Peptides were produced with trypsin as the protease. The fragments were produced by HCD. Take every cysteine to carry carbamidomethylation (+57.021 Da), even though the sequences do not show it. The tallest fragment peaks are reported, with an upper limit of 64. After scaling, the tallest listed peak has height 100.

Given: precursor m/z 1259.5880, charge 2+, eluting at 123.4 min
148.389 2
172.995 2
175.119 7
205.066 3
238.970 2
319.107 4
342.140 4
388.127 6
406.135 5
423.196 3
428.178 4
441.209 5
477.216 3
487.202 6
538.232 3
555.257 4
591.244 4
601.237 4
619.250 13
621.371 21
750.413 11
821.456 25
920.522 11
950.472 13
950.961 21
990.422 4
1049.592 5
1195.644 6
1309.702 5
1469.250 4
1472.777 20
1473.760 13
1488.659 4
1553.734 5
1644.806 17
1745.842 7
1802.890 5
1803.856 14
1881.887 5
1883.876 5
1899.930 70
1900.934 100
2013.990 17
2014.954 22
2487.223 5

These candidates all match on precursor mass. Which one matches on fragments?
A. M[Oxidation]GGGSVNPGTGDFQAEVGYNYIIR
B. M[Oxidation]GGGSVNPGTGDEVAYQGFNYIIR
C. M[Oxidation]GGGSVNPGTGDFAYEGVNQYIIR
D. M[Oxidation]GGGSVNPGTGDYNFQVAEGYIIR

Option D.

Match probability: 99%
Peak annotations: y1 175.119; b2 205.066; b4 319.107; b5-CH4SO 342.140; b5-H2O 388.127; b5 406.135; PGTGD internal 428.178; b6-CH4SO 441.209; b6-H2O 487.202; b7-CH4SO 555.257; PGTGDY internal 591.244; b7-H2O 601.237; b7 619.250; y5 621.371; y6 750.413; y7 821.456; y8 920.522; y17++ 950.472; y10 1195.644; y11 1309.702; y12 1472.777; y14 1644.806; y15 1745.842; y16 1802.890; y17-H2O 1881.887; y17 1899.930; y17 isotope 1900.934; y18 2013.990